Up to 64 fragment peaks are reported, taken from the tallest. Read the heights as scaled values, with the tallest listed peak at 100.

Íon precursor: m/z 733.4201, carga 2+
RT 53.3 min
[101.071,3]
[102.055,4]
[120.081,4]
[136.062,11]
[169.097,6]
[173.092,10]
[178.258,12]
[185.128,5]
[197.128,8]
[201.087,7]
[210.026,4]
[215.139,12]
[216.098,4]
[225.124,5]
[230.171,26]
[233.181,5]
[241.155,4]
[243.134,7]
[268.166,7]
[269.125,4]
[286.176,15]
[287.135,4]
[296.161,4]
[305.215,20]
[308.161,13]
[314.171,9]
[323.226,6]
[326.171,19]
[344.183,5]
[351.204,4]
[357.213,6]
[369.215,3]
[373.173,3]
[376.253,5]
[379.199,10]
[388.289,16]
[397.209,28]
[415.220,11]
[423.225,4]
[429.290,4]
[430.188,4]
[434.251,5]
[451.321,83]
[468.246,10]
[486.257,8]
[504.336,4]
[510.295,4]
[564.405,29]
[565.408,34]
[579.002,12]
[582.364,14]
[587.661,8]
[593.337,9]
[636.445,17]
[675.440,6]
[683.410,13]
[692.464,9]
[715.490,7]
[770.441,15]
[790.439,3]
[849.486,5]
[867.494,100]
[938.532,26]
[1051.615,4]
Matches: {"EITALAPSTMK[TMTpro]": "99%"}
Modified residues: a TMTpro tag on K11
Calculated mass: 1464.8183 Da
Share of listed intensity explained: 56%
Bonds covered: 9 of 10
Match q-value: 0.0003
Measured neutral mass: 1464.826 Da
Order not fixed by the main ion series: E1-I2
Peak assignments: a(1) at 102.055 | internal AP at 169.097 | internal TA at 173.092 | internal AL at 185.128 | a(2) at 215.139 | b(2)-H2O at 225.124 | b(2) at 243.134 | internal ITA-H2O at 268.166 | internal ITA at 286.176 | tag ion at 305.215 | b(3)-H2O at 326.171 | b(3) at 344.183 | internal TALA at 357.213 | internal LAPS at 369.215 | b(4)-H2O at 397.209 | b(4) at 415.220 | y(5)++ at 434.251 | y(1) at 451.321 | b(5)-H2O at 510.295 | y(2) at 582.364 | y(3) at 683.410 | y(4) at 770.441 | y(5)-H2O at 849.486 | y(5) at 867.494 | y(6) at 938.532 | y(7) at 1051.615

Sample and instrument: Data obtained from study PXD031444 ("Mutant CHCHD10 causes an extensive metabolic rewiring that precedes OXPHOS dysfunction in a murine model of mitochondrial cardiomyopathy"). The sample analysed here came from Mus musculus. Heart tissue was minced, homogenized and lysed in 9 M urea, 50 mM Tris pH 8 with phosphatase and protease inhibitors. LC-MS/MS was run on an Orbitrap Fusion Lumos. Recorded for this sample: material: heart. Peptides were generated by digestion with trypsin. Instrument: Orbitrap Fusion Lumos, HCD.